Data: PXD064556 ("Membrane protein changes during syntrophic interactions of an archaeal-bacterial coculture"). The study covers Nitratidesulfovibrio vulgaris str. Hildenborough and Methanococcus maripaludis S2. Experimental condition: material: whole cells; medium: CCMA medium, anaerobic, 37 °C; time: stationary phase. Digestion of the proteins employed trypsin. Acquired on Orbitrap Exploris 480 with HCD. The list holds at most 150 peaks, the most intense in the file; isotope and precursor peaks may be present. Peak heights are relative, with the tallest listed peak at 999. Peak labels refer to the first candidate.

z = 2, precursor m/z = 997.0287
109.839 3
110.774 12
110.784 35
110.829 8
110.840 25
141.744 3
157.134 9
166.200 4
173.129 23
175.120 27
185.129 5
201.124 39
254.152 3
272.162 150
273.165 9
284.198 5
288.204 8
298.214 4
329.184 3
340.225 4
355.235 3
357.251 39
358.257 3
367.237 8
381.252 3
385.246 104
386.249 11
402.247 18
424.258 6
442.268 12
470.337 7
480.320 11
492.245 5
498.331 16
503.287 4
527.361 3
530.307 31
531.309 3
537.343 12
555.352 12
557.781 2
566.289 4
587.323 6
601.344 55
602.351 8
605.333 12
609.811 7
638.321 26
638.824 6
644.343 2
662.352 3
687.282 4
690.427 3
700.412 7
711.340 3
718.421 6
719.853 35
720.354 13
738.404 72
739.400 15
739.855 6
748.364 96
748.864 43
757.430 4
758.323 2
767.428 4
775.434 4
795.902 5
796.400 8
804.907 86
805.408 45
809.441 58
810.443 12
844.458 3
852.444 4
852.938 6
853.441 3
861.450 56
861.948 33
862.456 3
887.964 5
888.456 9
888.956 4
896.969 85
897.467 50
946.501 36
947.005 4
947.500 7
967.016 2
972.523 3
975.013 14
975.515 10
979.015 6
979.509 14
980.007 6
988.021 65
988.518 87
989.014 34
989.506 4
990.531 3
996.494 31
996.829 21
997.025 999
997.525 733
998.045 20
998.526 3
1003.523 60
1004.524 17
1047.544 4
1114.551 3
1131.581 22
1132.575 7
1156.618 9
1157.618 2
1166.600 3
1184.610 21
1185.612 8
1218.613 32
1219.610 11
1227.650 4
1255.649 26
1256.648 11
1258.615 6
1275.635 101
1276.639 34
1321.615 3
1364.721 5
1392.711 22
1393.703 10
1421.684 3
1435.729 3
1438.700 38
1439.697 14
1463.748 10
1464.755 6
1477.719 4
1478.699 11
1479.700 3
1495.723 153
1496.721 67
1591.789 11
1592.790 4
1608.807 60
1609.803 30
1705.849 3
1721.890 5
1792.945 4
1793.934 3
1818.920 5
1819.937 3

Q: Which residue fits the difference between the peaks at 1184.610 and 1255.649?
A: A gap of 71.039 fits alanine (A), residue mass 71.037.

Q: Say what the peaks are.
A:
997.025,p^2+
997.525,p^2+ 13C
1495.723,y14
272.162,b3
385.246,b4
1275.635,y12
748.364,y14^2+
988.518,p-NH3^2+
804.907,y15^2+
896.969,y17^2+
738.404,y6
1496.721,y14 13C
988.021,p-H2O^2+
1608.807,y15
1003.523,y9
809.441,y7
861.450,y16^2+
601.344,y5
897.467,y17^2+ 13C
805.408,y15^2+ 13C
748.864,y14^2+ 13C
201.124,b2
357.251,a4
1438.700,y13
946.501,y8
719.853,y13^2+
1276.639,y12 13C
989.014,p-NH3^2+ 13C
861.948,y16^2+ 13C
1218.613,y11
530.307,y4
1609.803,y15 13C
175.120,y1
638.321,y12^2+
1255.649,b13
173.129,a2
1131.581,y10
1392.711,b14
1184.610,b12
402.247,y3
1004.524,y9 13C
498.331,b5
1439.697,y13 13C
720.354,y13^2+ 13C
810.443,y7 13C
537.343,b6-H2O
555.352,b6
1219.610,y11 13C
480.320,b5-H2O
1478.699,y14-NH3
1256.648,b13 13C
386.249,b4 13C
1463.748,b15
1393.703,b14 13C
273.165,b3 13C
888.456,y17-NH3^2+
157.134,internal-AI-CO
1156.618,a12
288.204,y2
1185.612,b12 13C
602.351,y5 13C
367.237,b4-H2O
796.400,b16^2+
700.412,b7-H2O
947.500,y8 13C
1132.575,y10 13C
609.811,y11^2+
470.337,a5
718.421,b7
638.824,y12^2+ 13C
739.855,y14-NH3^2+
1258.615,y12-NH3
852.938,y16-NH3^2+
1464.755,b15 13C
185.129,internal-AI
795.902,y15-H2O^2+
887.964,y17-H2O^2+
1818.920,b18
1721.890,y16
284.198,internal-VAI
1364.721,a14
1227.650,a13
1477.719,y14-H2O
298.214,internal-AII
775.434,b8
1047.544,b11
566.289,y10^2+
852.444,y16-H2O^2+
888.956,y17-NH3^2+ 13C
757.430,b8-H2O
358.257,a4 13C
1479.700,y14-NH3 13C
355.235,internal-AIIG
1705.849,b17
690.427,a7
1114.551,y10-NH3
862.456,y16^2+ 13C2
527.361,a6
531.309,y4 13C
254.152,b3-H2O
853.441,y16-NH3^2+ 13C
1819.937,b18 13C
972.523,b10-H2O
1166.600,b12-H2O
844.458,b9-H2O
711.340,y13-NH3^2+
990.531,b10
1421.684,y13-NH3
1157.618,a12 13C
557.781,y10-NH3^2+

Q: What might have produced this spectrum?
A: TVAIIGYGSQGHAHAQNLR
Confidence: firm

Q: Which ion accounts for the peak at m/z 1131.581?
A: It is y10 at m/z 1131.581: the last 10 residues (QGHAHAQNLR), charge 1+.

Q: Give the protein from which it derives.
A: Ketol-acid reductoisomerase (NADP(+)) (ilvC, Q72CA6, Nitratidesulfovibrio vulgaris), residues 18 to 36.

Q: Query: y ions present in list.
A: y1, y2, y3, y4, y5, y6, y7, y8, y9, y10, y11, y12, y13, y14, y15, y16 and y17.